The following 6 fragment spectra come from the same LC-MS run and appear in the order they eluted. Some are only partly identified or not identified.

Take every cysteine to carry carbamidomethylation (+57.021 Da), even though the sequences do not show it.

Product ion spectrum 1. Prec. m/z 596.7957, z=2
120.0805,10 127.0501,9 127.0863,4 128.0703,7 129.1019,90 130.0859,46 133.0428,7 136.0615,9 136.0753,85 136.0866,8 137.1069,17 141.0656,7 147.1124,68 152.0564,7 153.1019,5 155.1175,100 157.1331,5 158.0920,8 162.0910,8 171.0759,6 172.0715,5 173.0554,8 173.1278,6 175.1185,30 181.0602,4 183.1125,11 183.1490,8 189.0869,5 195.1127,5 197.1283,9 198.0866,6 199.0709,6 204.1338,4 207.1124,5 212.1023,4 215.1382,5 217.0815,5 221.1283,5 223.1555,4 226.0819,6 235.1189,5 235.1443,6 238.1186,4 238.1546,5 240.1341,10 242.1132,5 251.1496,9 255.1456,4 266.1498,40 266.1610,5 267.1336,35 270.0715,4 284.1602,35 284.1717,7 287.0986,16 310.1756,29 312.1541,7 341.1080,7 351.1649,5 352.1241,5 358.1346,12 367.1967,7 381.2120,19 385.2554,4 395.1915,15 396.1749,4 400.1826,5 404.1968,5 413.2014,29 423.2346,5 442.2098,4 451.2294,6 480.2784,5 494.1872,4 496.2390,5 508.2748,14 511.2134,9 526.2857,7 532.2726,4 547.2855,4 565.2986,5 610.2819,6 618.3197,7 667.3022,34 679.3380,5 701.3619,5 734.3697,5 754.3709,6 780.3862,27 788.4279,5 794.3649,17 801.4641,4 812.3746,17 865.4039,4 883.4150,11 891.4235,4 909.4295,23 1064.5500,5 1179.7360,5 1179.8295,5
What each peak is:
- 147.1124: y1 +K
- 310.1756: y2 +Y
- 381.2120: y3 +A
- 496.2390: y4 +D
- 610.2819: y5 +N
- 667.3022: y6 +G
- 780.3862: y7 +L
- 909.4295: y8 +E
- 284.1602: b2 +(+26)-EK
- 413.2014: b3 +E
- 526.2857: b4 +L
- 812.3746: b7 +GND
- 883.4150: b8 +A
- 442.2098: b8^2
- 129.1019: y1-H2O
- 130.0859: y1-NH3
- 891.4235: y8-H2O
- 266.1498: b2-H2O
- 267.1336: b2-NH3
- 395.1915: b3-H2O
- 396.1749: b3-NH3
- 508.2748: b4-H2O
- 565.2986: b5-H2O
- 679.3380: b6-H2O
- 794.3649: b7-H2O
- 865.4039: b8-H2O
- 128.0703: a1
- 172.0715: int. GN
- 287.0986: int. GND
- 358.1346: int. GNDA
- 400.1826: int. LGND
- 136.0753: Imm-Y
Possible identities:
1. (+26)-EKELGNDAYK (confidence 0.85)
Calculated monoisotopic mass: 1191.5772 Da | Neutral mass: 1191.577 Da | Residues whose order the peaks leave open: E1-K2

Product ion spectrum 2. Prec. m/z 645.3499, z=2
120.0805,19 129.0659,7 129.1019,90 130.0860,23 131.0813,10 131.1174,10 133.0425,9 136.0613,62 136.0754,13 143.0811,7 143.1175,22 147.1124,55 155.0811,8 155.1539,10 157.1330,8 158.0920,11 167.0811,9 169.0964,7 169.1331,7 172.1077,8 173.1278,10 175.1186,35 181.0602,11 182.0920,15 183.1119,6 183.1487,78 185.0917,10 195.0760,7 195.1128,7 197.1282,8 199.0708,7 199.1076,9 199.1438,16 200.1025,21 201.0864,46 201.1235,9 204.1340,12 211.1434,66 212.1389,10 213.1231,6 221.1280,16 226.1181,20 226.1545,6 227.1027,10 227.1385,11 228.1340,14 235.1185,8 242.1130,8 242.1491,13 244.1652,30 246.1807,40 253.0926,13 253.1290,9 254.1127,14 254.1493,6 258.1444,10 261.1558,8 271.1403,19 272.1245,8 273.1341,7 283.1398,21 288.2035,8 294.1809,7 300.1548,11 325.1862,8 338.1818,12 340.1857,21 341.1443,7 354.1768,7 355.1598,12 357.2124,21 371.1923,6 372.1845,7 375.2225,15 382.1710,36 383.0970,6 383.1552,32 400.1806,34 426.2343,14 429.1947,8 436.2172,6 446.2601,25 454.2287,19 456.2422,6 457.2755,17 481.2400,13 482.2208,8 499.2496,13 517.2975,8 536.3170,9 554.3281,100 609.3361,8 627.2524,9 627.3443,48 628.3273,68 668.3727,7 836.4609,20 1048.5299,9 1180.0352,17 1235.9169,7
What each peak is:
- 147.1124: y1 +K
- 204.1340: y2 +G
- 261.1558: y3 +G
- 457.2755: y5 +PV
- 554.3281: y6 +P
- 668.3727: y7 +N
- 836.4609: y9 +PA
- 211.1434: b2 +(+26)-IA
- 340.1857: b3 +E
- 454.2287: b4 +N
- 129.1019: y1-H2O
- 130.0860: y1-NH3
- 436.2172: b4-H2O
- 183.1487: a2
- 426.2343: a4
- 254.1493: int. PVG
- 283.1398: int. NPA
- 294.1809: int. PPV
- 341.1443: int. ENP
Possible identities:
1. (+26)-IAENPANPPVGGK (confidence 0.90)
Calculated monoisotopic mass: 1288.6776 Da | Neutral mass: 1288.685 Da | Residues whose order the peaks leave open: I1-A2, P5-A6, P9-V10

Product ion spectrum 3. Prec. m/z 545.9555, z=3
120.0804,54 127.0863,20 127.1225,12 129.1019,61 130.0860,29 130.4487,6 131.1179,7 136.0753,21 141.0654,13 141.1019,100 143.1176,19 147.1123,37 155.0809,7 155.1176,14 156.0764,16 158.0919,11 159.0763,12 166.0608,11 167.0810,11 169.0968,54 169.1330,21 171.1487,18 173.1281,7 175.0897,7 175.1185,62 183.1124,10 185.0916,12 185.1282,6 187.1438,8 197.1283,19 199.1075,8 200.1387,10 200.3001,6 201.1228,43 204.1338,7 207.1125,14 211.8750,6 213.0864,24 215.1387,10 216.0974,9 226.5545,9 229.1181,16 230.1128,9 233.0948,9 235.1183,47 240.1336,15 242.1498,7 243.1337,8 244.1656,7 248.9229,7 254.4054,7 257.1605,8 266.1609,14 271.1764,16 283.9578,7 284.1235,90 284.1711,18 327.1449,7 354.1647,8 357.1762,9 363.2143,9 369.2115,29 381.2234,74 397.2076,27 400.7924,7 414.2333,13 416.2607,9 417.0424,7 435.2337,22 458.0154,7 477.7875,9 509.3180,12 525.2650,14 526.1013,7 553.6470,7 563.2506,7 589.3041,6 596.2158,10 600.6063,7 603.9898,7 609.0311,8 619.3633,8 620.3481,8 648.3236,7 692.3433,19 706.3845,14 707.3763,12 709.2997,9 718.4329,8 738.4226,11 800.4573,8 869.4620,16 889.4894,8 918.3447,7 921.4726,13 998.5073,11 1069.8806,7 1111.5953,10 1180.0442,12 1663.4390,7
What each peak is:
- 147.1123: y1 +K
- 284.1711: y2 +H
- 381.2234: y3 +P
- 509.3180: y4 +K
- 738.4226: y6 +TQ
- 869.4620: y7 +M
- 435.2337: y7^2
- 998.5073: y8 +E
- 1111.5953: y9 +L
- 169.0968: b2 +(+26)-AA
- 284.1235: b3 +D
- 397.2076: b4 +L
- 525.2650: b5 +Q
- 129.1019: y1-H2O
- 130.0860: y1-NH3
- 266.1609: y2-H2O
- 363.2143: y3-H2O
- 141.1019: a2
- 369.2115: a4
- 357.1762: int. DLQ
Possible identities:
1. (+26)-AADLQLEMTQKPHK (confidence 0.90)
Calculated monoisotopic mass: 1634.8450 Da | Neutral mass: 1634.845 Da | Residues whose order the peaks leave open: A1-A2, T9-Q10

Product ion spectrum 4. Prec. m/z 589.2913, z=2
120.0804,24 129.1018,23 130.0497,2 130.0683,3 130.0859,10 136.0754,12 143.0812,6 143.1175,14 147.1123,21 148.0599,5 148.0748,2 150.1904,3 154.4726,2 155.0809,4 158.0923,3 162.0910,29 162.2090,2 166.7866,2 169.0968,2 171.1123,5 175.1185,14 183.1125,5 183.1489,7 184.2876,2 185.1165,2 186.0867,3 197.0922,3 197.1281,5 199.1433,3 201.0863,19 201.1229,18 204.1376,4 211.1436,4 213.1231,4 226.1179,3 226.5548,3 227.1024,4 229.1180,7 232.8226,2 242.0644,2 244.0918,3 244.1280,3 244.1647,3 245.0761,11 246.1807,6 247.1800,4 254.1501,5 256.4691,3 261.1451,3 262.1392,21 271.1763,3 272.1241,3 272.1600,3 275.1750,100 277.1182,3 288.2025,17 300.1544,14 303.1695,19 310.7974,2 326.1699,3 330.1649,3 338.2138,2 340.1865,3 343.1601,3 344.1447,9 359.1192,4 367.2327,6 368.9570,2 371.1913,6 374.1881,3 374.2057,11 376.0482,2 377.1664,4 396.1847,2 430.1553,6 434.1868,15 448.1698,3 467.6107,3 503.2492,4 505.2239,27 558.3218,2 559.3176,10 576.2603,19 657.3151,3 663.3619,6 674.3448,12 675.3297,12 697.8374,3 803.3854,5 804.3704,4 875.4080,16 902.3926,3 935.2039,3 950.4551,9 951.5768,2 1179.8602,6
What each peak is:
- 147.1123: y1 +K
- 262.1392: y2 +D
- 377.1664: y3 +D
- 434.1868: y4 +G
- 505.2239: y5 +A
- 576.2603: y6 +A
- 675.3297: y7 +V
- 804.3704: y8 +E
- 875.4080: y9 +A
- 303.1695: b2 +(+26)-YL
- 374.2057: b3 +A
- 503.2492: b4 +E
- 129.1018: y1-H2O
- 130.0859: y1-NH3
- 244.1280: y2-H2O
- 657.3151: y7-H2O
- 162.0910: a1
- 275.1750: a2
- 143.0812: int. AA
- 143.1175: int. VA-CO
- 171.1123: int. VA
- 201.0863: int. AE
- 201.1229: int. EV-CO
- 229.1180: int. EV
- 244.0918: int. AGD
- 300.1544: int. AEV
- 359.1192: int. AGDD
- 371.1913: int. AEVA
- 136.0754: Imm-Y
Possible identities:
1. (+26)-YLAEVAAGDDK (confidence 0.85)
Calculated monoisotopic mass: 1176.5663 Da | Neutral mass: 1176.568 Da | Residues whose order the peaks leave open: Y1-L2

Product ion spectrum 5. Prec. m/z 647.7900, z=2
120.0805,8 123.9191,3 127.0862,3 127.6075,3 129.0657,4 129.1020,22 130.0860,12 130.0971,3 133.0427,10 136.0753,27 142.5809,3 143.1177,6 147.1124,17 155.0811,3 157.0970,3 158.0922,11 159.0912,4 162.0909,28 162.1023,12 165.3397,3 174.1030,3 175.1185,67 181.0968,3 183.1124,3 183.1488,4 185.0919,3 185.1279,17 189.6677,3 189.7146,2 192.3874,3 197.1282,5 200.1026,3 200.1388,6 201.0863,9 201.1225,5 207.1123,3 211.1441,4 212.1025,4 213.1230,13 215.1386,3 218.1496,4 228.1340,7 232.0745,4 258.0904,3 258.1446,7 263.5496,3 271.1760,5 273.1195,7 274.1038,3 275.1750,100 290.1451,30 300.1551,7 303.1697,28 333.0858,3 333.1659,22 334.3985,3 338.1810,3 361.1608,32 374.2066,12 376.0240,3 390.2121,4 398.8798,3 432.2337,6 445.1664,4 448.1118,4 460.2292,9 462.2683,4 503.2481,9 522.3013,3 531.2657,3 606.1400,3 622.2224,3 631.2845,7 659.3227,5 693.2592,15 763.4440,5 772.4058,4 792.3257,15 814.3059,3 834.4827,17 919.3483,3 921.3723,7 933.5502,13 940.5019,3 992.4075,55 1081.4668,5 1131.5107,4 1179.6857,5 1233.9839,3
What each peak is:
- 175.1185: y1 +R
- 290.1451: y2 +D
- 622.2224: y5 +CGD
- 693.2592: y6 +A
- 792.3257: y7 +V
- 921.3723: y8 +E
- 992.4075: y9 +A
- 303.1697: b2 +(+26)-YL
- 374.2066: b3 +A
- 503.2481: b4 +E
- 158.0922: y1-NH3
- 273.1195: y2-NH3
- 445.1664: y4-NH3
- 162.0909: a1
- 275.1750: a2
- 185.1279: int. LA
- 201.0863: int. AE
- 232.0745: int. AC
- 300.1551: int. AEV
- 333.0858: int. CGD
- 448.1118: int. CGDD
- 133.0427: Imm-C(cam)
- 136.0753: Imm-Y
Possible identities:
1. (+26)-YLAEVACGDDR (confidence 0.75)
Neutral mass: 1293.565 Da

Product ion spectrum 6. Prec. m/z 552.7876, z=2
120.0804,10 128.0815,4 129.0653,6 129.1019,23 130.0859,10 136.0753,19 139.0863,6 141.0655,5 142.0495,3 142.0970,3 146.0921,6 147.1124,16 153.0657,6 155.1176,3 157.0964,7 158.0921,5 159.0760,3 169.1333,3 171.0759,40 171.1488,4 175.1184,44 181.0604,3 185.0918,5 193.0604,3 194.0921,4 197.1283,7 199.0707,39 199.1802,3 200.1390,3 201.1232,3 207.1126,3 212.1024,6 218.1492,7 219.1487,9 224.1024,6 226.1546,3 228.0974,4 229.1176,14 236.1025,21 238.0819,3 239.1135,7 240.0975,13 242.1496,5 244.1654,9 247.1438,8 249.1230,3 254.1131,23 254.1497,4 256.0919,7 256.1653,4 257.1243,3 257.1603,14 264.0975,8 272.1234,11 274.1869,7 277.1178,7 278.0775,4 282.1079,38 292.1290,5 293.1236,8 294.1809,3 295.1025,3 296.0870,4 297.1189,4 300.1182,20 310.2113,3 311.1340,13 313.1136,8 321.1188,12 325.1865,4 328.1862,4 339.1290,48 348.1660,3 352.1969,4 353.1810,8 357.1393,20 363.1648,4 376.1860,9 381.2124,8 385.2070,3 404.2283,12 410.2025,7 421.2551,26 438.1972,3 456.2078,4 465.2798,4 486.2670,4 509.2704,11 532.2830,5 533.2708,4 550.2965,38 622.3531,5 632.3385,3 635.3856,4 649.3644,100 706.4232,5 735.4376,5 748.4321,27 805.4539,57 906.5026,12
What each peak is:
- 175.1184: y1 +R
- 274.1869: y2 +V
- 421.2551: y3 +F
- 550.2965: y4 +E
- 649.3644: y5 +V
- 325.1865: y5^2
- 748.4321: y6 +V
- 805.4539: y7 +G
- 906.5026: y8 +T
- 142.0495: b1 +(+26)-D
- 199.0707: b2 +G
- 300.1182: b3 +T
- 357.1393: b4 +G
- 456.2078: b5 +V
- 158.0921: y1-NH3
- 257.1603: y2-NH3
- 404.2283: y3-NH3
- 532.2830: y4-H2O
- 533.2708: y4-NH3
- 632.3385: y5-NH3
- 181.0604: b2-H2O
- 282.1079: b3-H2O
- 339.1290: b4-H2O
- 438.1972: b5-H2O
- 171.0759: a2
- 272.1234: a3
- 129.1019: int. GV-CO
- 141.0655: int. GT-H2O
- 157.0964: int. GV
- 159.0760: int. GT
- 201.1232: int. VE-CO
- 219.1487: int. FV-CO
- 229.1176: int. VE
- 247.1438: int. FV
- 249.1230: int. EF-CO
- 256.1653: int. GVV
- 277.1178: int. EF
- 328.1862: int. VVE
- 376.1860: int. VEF
- 385.2070: int. GVVE
- 120.0804: Imm-F
Possible identities:
1. (+26)-DGTGVVEFVR (confidence 0.90)
Calculated monoisotopic mass: 1103.5611 Da | Neutral mass: 1103.561 Da | Residues whose order the peaks leave open: none

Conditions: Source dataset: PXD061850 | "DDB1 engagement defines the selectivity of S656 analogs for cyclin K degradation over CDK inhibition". The biological material was derived from Homo sapiens. Experimental condition: strain: OCI-AML5; material: cells. enzyme=trypsin. Fragmentation was carried out by HCD, with Q Exactive HF as the instrument.